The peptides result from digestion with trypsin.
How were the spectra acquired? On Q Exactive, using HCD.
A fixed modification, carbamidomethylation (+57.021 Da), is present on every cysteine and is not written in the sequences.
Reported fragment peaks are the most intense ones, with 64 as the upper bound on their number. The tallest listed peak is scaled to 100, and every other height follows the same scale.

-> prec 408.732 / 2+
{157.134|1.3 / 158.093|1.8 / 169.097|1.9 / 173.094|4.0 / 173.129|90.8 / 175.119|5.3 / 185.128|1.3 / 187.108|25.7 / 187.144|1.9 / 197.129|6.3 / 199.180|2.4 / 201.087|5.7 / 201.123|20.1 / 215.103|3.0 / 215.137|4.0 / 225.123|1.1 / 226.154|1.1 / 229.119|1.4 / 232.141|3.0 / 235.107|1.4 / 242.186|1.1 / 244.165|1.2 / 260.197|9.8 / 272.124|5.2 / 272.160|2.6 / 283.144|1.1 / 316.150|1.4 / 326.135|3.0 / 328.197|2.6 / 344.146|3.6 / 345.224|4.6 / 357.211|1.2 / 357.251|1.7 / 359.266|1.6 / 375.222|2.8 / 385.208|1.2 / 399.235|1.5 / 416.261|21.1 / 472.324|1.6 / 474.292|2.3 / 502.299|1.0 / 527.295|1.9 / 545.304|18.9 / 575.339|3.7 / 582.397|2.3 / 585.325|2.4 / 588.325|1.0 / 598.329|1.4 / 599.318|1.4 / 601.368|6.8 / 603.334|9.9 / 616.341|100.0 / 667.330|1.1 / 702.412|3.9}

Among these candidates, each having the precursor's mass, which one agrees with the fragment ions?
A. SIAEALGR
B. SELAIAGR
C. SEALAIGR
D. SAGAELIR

Choice A, SIAEALGR.

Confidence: 99%
Labelled peaks:
- 157.134: int. IA-CO
- 158.093: y1-NH3+
- 173.094: int. AE-CO
- 173.129: a2+
- 175.119: y1+
- 185.128: int. IA
- 201.087: int. AE
- 201.123: b2+
- 232.141: y2+
- 244.165: a3+
- 272.124: int. AEA
- 272.160: b3+
- 328.197: y3-NH3+
- 345.224: y3+
- 385.208: int. IAEA
- 399.235: y4-NH3+
- 416.261: y4+
- 527.295: y5-H2O+
- 545.304: y5+
- 585.325: b6+
- 598.329: y6-H2O+
- 599.318: y6-NH3+
- 616.341: y6+
Probable second peptide in the scan: DVEVDIK, charge 2, m/z 409.22; its peaks: b2+ 215.103, y2+ 260.197, b3+ 344.146, y3+ 375.222, y4+ 474.292, y5+ 603.334